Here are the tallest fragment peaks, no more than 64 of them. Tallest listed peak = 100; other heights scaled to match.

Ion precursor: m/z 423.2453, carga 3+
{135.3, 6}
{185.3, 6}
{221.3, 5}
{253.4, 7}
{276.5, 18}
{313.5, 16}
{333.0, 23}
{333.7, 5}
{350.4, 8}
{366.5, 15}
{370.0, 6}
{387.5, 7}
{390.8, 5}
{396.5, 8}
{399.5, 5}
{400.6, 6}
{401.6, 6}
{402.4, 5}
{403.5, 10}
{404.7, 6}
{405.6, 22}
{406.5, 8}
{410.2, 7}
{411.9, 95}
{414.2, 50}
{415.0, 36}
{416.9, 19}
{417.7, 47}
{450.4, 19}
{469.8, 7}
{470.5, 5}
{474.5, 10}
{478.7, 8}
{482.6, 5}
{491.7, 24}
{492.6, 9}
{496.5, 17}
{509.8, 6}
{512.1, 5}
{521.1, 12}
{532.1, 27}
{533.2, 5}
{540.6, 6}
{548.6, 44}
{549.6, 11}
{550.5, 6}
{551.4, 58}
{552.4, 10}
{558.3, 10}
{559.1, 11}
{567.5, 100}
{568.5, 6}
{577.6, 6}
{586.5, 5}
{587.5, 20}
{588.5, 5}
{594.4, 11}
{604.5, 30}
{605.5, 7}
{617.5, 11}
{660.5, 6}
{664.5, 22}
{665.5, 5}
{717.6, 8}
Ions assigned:
y1-H2O 135.3
y4++ 276.5
y5++ 333.0
b4-NH3 403.5
y3 450.4
b9++ 478.7
y8++ 482.6
y9++ 532.1
y4 551.4
y4 iso1 552.4
y10++ 567.5
b6-H2O 586.5
b6-NH3 587.5
b6-NH3 iso1 588.5
b6 604.5
b6 iso1 605.5
y5 664.5
y5 iso1 665.5
b7 717.6
Likeliest peptide: K[+6.0201]AVDALLTHC[+57.0215]K[+6.0201] (confidence 99%)
Formula: C42[13C]12H94N16O16S
Theoretical neutral mass: 1266.7157 Da
Explained intensity: 38%
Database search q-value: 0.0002
Species: Homo sapiens
Stretches of unproven order: D4-L6, C10-K11

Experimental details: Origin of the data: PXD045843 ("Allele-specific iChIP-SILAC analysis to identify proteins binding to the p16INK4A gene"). The origin of the sample is Homo sapiens. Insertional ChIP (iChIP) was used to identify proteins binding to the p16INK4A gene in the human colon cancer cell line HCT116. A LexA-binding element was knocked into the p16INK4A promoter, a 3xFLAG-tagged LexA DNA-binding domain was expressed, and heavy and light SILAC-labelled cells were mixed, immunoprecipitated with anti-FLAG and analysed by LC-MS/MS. Recorded for this sample: strain: HCT116; material: cells; treatment: anti-FLAG immunoprecipitation (iChIP of p16INK4A locus). Proteolysis: trypsin. Instrument used: LTQ Orbitrap Velos. Fragmentation used: CID. Fragment tolerance: 0.5 m/z.